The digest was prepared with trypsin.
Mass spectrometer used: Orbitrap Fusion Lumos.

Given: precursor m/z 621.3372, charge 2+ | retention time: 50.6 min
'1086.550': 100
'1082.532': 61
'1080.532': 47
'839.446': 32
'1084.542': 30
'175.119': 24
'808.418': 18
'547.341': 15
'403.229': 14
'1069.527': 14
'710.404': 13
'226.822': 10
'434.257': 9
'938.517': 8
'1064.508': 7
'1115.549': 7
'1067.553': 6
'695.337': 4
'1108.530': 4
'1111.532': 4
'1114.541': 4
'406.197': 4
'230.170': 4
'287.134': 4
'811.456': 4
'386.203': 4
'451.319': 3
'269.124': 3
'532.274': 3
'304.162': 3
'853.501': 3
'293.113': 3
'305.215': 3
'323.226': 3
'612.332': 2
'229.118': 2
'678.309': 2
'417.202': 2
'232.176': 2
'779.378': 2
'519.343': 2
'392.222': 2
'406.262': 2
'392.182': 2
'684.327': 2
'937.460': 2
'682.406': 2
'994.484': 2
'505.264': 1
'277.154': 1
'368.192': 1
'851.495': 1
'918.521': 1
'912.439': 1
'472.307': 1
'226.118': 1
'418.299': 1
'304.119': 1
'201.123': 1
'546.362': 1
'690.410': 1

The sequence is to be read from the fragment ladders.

Charge 2+ and m/z 621.3372 put the neutral mass of the precursor at 1240.660 Da.

In the y series, reading runs from the C-terminus and begins at water plus a proton (19.018):
y1 175.119: +156.101 = R
y2 304.162: +129.043 = E
y3 403.229: +99.067 = V
y4 532.274: +129.045 = E
y5 695.337: +163.063 = Y
y6 808.418: +113.081 = L/I
Subtracting the last y ion from MH+: 433.25 = E with the terminal +304.21

b ladder, read from the N-terminal end, beginning with a proton (1.007):
b1 434.257: +433.250 = E with the terminal +304.21
b2 547.341: +113.084 = L/I
b3 710.404: +163.063 = Y
b4 839.446: +129.042 = E
b5 938.517: +99.071 = V
b6 1067.553: +129.036 = E
Remainder from the last b ion to MH+ minus water: 156.10 = R

The peptide assignment is [TMTpro]-ELYEVER, for which the calculated mass is 1240.662 Da. Note that the steps do not separate L from I.

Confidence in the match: very high
Peak identities: 175.119: y1, 304.162: y2, 403.229: y3, 532.274: y4, 695.337: y5, 808.418: y6, 434.257: b1, 547.341: b2, 710.404: b3, 839.446: b4, 938.517: b5, 1067.553: b6, 287.134: y2-NH3, 386.203: y3-NH3, 678.309: y5-NH3, 406.262: a1, 519.343: a2, 682.406: a3, 811.456: a4, 612.332: precursor-H2O++, 392.182: internal-YEV, 406.197: internal-LYE, 505.264: internal-LYEV, 305.215: whole tag